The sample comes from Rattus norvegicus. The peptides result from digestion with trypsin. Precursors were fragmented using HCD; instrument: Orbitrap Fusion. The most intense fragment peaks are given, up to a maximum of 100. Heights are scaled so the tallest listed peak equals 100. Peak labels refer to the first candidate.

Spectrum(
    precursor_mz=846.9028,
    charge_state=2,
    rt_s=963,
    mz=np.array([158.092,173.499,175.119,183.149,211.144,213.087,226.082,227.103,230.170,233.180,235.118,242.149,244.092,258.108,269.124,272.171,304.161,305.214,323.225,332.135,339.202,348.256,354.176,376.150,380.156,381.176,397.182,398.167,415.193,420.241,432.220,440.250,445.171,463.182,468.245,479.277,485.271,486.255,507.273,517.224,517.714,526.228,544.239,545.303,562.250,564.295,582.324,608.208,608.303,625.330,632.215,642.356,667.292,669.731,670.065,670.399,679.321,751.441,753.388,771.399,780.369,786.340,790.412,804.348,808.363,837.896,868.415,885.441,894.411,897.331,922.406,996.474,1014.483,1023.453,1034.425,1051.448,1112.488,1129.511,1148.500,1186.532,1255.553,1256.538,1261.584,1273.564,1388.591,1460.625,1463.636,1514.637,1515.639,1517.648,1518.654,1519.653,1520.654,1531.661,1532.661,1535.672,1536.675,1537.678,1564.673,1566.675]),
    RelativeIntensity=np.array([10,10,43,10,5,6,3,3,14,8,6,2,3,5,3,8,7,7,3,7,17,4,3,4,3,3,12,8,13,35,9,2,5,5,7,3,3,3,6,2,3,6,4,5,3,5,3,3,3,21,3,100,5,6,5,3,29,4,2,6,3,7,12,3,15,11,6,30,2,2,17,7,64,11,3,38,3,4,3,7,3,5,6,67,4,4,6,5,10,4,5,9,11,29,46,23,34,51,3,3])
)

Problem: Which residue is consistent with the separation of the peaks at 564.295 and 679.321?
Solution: Measured gap 115.026 versus residue mass 115.027: a match to aspartate (D).

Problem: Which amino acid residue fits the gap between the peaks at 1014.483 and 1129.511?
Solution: Observed difference: 115.028. Matching residue: aspartate (D). Residue mass: 115.027.

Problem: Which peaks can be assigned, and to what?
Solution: 642.356 is y5; 1273.564 is y11; 1014.483 is y8; 175.119 is y1; 1051.448 is b7; 420.241 is b1; 885.441 is y7; 679.321 is b4; 625.330 is y5-NH3; 339.202 is internal PIQ; 922.406 is b6; 808.363 is b5; 415.193 is y3-NH3; 1023.453 is a7; 837.896 is precursor-H2O^2+; 183.149 is internal PI-CO; 158.092 is y1-NH3; 432.220 is y3; 305.214 is intact tag; 1186.532 is y10; 468.245 is internal EPIQ; 304.161 is y2; 996.474 is y8-H2O; 868.415 is y7-NH3; 507.273 is b2; 771.399 is y6; 1261.584 is b9; 545.303 is y4; 211.144 is internal PI; 258.108 is internal QE; 564.295 is b3; 1256.538 is y11-NH3; 1129.511 is y9; 1148.500 is b8; 1112.488 is y9-NH3; 780.369 is a5; 244.092 is internal EN; 479.277 is a2; 1255.553 is y11-H2O; 1034.425 is b7-NH3; 226.082 is internal EN-H2O; 227.103 is internal EP; 242.149 is internal IQ; 894.411 is a6; 753.388 is y6-H2O

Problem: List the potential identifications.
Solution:
#1 [TMTpro]-DSGDENEPIQER, confident, 99%